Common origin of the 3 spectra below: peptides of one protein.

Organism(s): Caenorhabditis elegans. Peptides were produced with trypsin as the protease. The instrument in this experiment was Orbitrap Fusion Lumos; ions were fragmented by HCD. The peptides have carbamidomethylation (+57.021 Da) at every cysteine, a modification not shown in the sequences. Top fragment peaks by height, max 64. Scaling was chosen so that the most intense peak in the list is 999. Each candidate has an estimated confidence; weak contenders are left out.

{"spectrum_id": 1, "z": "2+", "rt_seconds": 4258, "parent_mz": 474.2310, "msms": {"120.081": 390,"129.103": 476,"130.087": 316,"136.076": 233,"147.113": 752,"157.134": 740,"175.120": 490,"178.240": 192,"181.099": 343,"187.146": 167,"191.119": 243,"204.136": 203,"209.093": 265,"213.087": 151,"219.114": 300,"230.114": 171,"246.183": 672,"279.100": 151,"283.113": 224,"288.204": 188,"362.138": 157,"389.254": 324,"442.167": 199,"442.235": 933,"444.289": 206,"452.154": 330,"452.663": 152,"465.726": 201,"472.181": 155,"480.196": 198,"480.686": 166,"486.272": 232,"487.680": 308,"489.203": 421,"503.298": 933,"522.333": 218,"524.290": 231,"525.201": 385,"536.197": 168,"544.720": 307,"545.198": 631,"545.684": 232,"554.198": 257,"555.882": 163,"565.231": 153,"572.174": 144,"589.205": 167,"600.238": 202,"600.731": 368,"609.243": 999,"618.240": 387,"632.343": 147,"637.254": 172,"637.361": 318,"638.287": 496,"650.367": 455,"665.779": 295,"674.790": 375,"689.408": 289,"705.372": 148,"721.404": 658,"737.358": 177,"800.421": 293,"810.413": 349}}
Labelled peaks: y(1) +K 147.113; y(2) +V 246.183; y(4) +YI 522.333; y(5) +D 637.361; y(6) +Y 800.421; b(4) 589.205; y(1)-H2O 129.103; y(1)-NH3 130.087; b(3)-CH4SO 362.138; b(4)-CH4SO 525.201; b(5)-CH4SO 638.287; b(6)-CH4SO 737.358; a(2) 283.113; prec-CH4SO++ 442.235; prec-NH3++ 465.726; immonium Y 136.076
Rank 1: M[Oxidation]YDYIVK [almost certain, 99%]

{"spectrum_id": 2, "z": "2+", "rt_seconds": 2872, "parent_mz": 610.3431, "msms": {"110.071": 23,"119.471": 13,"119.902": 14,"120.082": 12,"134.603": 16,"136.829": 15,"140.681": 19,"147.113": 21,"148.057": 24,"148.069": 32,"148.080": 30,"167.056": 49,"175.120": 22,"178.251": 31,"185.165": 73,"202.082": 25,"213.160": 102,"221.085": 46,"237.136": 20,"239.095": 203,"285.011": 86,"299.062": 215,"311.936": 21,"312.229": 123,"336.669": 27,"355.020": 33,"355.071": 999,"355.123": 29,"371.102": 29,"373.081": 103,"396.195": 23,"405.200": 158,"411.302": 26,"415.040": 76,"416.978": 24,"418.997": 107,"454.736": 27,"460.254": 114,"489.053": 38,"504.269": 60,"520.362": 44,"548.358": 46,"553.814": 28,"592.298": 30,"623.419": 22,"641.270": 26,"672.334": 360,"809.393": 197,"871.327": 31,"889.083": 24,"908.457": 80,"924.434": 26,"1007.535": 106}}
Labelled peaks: y(1) +R 175.120; y(4) +TSP 460.254; y(6) +PD 672.334; y(6)++ 336.669; y(7) +H 809.393; y(7)++ 405.200; y(8) +V 908.457; y(8)++ 454.736; y(9) +V 1007.535; y(9)++ 504.269; b(2) +LV 213.160; b(3) +V 312.229; b(4) +V 411.302; b(5) +H 548.358; y(7)-H2O++ 396.195; a(2) 185.165; a(5) 520.362; immonium H 110.071
Rank 1: LVVVHPDTSPR [almost certain, 99%]

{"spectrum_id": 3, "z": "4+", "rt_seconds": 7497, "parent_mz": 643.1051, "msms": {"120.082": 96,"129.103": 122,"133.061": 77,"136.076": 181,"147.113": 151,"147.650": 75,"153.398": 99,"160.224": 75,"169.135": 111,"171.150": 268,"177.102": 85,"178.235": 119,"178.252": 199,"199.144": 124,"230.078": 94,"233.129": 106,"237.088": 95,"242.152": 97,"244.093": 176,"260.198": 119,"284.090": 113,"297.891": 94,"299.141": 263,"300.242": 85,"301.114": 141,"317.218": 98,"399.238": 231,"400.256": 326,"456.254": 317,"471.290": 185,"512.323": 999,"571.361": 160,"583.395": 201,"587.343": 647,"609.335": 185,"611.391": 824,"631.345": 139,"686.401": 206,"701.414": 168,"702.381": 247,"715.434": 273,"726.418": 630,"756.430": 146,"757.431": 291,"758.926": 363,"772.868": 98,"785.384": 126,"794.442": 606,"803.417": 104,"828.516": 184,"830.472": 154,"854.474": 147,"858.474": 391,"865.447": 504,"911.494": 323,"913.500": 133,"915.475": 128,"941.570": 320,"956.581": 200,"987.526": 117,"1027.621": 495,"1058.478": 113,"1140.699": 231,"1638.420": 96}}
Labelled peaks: y(1) +K 147.113; y(2) +L 260.198; y(5) +PET 587.343; y(6) +K 715.434; y(7) +L 828.516; y(8) +Q 956.581; y(9) +A 1027.621; y(10) +L 1140.699; y(12)++ +NF 701.414; y(13)++ +D 758.926; y(14)++ +A 794.442; y(16)++ +GA 858.474; b(3) +REI 399.238; b(4) +L 512.323; b(5) +V 611.391; b(6) +D 726.418; b(7) +Q 854.474; b(8) +G 911.494; b(8)++ 456.254; y(1)-H2O 129.103; y(17)-H2O++ 913.500; a(5) 583.395; internal DN 230.078; internal QL 242.152; internal DQ 244.093; internal DQG 301.114; immonium F 120.082
Rank 1: REILVDQGAADNFLAQLKPETLK [almost certain, 99%]

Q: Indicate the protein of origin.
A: S-formylglutathione hydrolase (CELE_Y48G10A.1, G5EF86).

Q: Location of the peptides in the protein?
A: LVVVHPDTSPR (76-86), MYDYIVK (120-126), REILVDQGAADNFLAQLKPETLK (218-240).

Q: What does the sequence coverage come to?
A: The covered part amounts to 41 of 280 residues (15%).